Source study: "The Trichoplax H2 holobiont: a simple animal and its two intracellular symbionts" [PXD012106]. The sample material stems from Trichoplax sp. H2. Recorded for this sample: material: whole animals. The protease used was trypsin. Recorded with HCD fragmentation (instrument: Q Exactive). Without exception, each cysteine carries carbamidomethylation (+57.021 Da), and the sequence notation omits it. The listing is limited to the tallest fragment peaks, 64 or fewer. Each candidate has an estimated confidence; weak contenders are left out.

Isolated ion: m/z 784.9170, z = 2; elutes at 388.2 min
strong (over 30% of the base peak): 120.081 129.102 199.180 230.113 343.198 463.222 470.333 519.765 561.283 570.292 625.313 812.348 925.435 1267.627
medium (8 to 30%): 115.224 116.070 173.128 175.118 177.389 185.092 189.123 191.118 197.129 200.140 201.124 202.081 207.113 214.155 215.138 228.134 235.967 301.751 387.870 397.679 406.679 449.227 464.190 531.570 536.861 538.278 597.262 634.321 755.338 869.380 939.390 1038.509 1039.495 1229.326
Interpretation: DGHSTVGTGIITQILG
Estimated confidence: 99%
Modifications: none
Theoretical neutral mass: 1567.8206 Da
Bond coverage: 8 of 15
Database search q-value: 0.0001
Source protein: Elongation factor Tu (TRIADDRAFT_63365, B3S4D9)
Location: 394-409
Precursor neutral mass: 1567.819 Da
Order not fixed by the main ion series: D1-V6, G7-T8, L15-G16
Peak labels:
925.435	b10
230.113	int. TQ
561.283	b12-H2O 2+
463.222	b10 2+
343.198	int. ITQ
625.313	b13-H2O 2+
519.765	b11 2+
812.348	b9
570.292	b12 2+
1267.627	b13
197.129	int. IT-H2O
189.123	y2
215.138	int. IT
1038.509	b11
406.679	b9 2+
597.262	b6
173.128	int. TV-CO
201.124	int. TV
397.679	b9-H2O 2+
755.338	b8
634.321	b13 2+